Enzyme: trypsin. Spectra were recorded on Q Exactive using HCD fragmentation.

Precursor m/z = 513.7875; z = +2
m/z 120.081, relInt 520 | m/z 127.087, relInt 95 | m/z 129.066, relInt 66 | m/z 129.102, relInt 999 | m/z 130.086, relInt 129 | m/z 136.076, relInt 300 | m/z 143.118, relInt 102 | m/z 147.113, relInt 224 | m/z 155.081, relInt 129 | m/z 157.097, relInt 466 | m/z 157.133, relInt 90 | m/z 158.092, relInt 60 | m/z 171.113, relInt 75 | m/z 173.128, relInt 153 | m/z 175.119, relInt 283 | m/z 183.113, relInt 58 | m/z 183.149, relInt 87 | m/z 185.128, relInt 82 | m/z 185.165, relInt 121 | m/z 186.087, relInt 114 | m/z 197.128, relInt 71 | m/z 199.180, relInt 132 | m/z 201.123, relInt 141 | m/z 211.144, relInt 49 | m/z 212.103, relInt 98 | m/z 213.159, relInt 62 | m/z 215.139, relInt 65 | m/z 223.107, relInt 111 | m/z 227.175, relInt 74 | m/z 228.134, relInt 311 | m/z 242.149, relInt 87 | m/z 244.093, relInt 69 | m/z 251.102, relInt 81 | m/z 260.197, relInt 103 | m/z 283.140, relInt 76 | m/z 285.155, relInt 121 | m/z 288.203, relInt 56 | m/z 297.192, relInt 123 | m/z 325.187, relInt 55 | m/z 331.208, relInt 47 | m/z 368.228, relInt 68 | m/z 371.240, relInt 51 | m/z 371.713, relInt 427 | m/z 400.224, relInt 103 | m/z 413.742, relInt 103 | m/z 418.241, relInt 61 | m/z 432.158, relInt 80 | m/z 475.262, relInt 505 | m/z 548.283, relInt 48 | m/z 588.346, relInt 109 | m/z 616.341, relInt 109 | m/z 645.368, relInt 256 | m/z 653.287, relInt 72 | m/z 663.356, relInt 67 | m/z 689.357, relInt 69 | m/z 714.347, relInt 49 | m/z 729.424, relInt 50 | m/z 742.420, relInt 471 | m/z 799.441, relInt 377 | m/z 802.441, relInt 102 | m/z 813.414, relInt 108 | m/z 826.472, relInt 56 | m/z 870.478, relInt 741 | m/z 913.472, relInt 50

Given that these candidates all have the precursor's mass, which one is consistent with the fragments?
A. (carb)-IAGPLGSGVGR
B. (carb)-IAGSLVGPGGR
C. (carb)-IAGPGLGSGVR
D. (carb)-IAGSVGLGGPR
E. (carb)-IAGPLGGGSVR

The answer is (carb)-IAGPGLGSGVR, option C. Matches (b and y ions) = 12 for A, 9 for B, 14 for C, 9 for D and 12 for E.

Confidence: 90%
Peak assignments:
175.119: y1
331.208: y3
418.241: y4
475.262: y5
588.346: y6
645.368: y7
742.420: y8
371.713: y8^2
799.441: y9
400.224: y9^2
870.478: y10
157.097: b1
228.134: b2
285.155: b3
158.092: y1-NH3
129.102: a1
127.087: int(GP-CO)
129.066: int(AG)
143.118: int(GL-CO)
155.081: int(GP)
171.113: int(GL)
212.103: int(GPG)
283.140: int(AGPG)
325.187: int(GPGL)